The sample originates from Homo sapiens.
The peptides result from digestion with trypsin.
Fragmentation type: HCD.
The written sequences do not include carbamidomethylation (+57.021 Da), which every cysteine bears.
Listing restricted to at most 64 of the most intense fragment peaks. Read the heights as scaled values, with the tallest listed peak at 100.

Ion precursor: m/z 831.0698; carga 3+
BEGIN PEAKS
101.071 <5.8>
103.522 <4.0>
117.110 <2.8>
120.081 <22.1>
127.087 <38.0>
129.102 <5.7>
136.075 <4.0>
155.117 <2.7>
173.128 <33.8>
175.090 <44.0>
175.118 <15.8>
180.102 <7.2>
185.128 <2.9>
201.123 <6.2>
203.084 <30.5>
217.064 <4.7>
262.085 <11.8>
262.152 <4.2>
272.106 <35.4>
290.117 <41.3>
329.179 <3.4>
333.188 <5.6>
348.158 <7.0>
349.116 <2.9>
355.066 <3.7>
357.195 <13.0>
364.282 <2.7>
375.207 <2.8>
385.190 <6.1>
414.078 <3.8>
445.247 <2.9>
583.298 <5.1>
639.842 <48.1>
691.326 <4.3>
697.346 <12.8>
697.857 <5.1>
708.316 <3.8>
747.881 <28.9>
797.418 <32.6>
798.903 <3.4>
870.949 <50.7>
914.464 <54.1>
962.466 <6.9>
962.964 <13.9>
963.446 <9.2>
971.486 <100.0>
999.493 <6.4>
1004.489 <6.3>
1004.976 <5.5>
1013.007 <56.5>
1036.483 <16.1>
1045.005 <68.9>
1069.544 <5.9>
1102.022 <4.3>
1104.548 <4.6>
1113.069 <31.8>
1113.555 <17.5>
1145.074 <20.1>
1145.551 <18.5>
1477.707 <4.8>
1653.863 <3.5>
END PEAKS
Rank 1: AMSIM(ox)NSFVTDIFERIASEASR, probability 99%
Theoretical neutral mass: 2490.1883 Da
Precursor mass error: -0.3 ppm
Explained intensity: 78%
Bond coverage: 14 of 21
Measured neutral mass: 2490.188 Da
Order not fixed by the main ion series: A1-M2, T10-D11, F13-E14, R15-E19
Matched peaks: 120.08 imm F; 173.13 int SI-CO; 175.09 a2; 175.12 y1; 185.13 int IA; 201.12 int SI; 203.08 b2; 262.09 int M(ox)N; 262.15 y2; 272.11 b3-H2O; 290.12 b3; 333.19 y3; 348.16 int SIM(ox); 349.12 int M(ox)NS; 385.19 b4-H2O; 445.25 y8^2+; 583.30 y10^2+; 639.84 y11^2+; 747.88 y13^2+; 797.42 y14^2+; 870.95 y15^2+; 914.46 y16^2+; 962.96 b17-H2O^2+; 971.49 y17^2+; 1013.01 y18-CH4SO^2+; 1036.48 y18-NH3^2+; 1045.01 y18^2+; 1113.07 y20-CH4SO^2+; 1145.07 y20^2+